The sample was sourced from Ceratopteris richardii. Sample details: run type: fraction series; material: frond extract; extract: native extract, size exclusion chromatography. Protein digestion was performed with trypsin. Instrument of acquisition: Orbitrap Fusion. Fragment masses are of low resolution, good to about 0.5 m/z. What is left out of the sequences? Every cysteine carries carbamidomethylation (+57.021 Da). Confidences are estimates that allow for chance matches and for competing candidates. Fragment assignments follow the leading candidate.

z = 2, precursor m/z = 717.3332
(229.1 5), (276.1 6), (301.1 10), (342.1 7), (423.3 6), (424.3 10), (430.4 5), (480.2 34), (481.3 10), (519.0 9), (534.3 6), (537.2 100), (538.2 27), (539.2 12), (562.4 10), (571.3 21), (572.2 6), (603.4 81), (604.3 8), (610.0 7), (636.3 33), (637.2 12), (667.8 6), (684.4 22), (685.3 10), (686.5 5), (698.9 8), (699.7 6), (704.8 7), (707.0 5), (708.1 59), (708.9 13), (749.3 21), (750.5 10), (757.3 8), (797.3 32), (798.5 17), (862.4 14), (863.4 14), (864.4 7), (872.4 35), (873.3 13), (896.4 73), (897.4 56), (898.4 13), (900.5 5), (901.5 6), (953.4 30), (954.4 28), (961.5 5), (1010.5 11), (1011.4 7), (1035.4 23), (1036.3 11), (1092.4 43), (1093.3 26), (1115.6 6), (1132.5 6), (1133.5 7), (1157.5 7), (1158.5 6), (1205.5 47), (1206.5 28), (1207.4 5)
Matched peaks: 229.1 = b2, 342.1 = b3, 424.3 = y3, 534.3 = a5, 562.4 = b5, 571.3 = y4, 572.2 = y4+i, 603.4 = y10^2, 667.8 = y11^2, 708.1 = prec-H2O^2, 757.3 = y6, 863.4 = b8, 864.4 = b8+i, 872.4 = y7, 873.3 = y7+i, 1010.5 = b9, 1011.4 = b9+i, 1035.4 = y8, 1036.3 = y8+i, 1092.4 = y9, 1093.3 = y9+i, 1205.5 = y10, 1206.5 = y10+i
Match: VELGYDDAFNYK
Match confidence: 99%
PTMs: none
Chemical formula: C66H92N14O22
Precursor error: +0.5 ppm
Explained intensity: 41%
Backbone bonds with an ion: 8 of 11
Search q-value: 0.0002
From protein: Uncharacterized protein (KP509_11G030700, A0A8T2TT53)
Precursor neutral mass: 1432.652 Da
Residues the ladder does not order: D7-A8, N10-K12